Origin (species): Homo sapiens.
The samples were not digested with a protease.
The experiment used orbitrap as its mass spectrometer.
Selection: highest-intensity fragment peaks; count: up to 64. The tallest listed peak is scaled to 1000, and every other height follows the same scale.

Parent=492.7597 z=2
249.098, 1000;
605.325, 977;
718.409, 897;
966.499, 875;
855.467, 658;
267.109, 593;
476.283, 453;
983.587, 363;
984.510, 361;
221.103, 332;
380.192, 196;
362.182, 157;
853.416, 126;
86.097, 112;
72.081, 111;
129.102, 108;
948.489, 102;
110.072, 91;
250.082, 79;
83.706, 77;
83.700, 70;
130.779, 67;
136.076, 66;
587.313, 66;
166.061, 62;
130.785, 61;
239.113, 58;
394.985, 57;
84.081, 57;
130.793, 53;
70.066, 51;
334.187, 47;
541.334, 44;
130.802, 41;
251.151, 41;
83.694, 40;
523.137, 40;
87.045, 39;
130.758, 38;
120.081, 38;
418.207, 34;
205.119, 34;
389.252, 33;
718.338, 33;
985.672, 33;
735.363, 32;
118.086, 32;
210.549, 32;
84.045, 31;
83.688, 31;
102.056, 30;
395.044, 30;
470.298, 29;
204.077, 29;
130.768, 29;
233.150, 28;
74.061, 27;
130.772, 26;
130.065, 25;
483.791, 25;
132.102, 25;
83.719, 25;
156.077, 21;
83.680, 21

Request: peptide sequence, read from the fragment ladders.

For the precursor at m/z 492.7597 in charge state 2+, the neutral mass is 983.505 Da.

y series, read from the C-terminus, starting from water plus a proton (19.018):
y1 132.102: +113.084 = L/I
y2 233.150: +101.048 = T
y3 389.252: +156.102 = R
y4 476.283: +87.031 = S
y5 605.325: +129.042 = E
y6 718.409: +113.084 = L/I
y7 855.467: +137.058 = H
From the last y ion to the intact peptide (MH+): 129.05 = E

b ladder as read from the N-terminus, with a proton (1.007) as the base:
b2 267.109: +266.102 = a gap consistent with E + H
b3 380.192: +113.083 = L/I
b? 853.416: +473.224 = unidentified residues
Gap between the last b ion and the whole peptide (MH+, less water): 113.09 = L/I

It matches EHIESRTL, which is 983.504 Da by calculation. The ladders do not distinguish L from I.

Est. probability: 0.99
Peaks accounted for:
m/z 249.098: b2-H2O
m/z 605.325: y5
m/z 718.409: y6
m/z 855.467: y7
m/z 267.109: b2
m/z 476.283: y4
m/z 984.510: prec
m/z 380.192: b3
m/z 362.182: b3-H2O
m/z 853.416: b7
m/z 86.097: immonium L/I
m/z 110.072: immonium H
m/z 587.313: y5-H2O
m/z 239.113: a2
m/z 251.151: int. HI
m/z 418.207: b7-H2O(2+)
m/z 389.252: y3
m/z 84.045: immonium E-H2O
m/z 102.056: a1
m/z 233.150: y2
m/z 74.061: immonium T
m/z 132.102: y1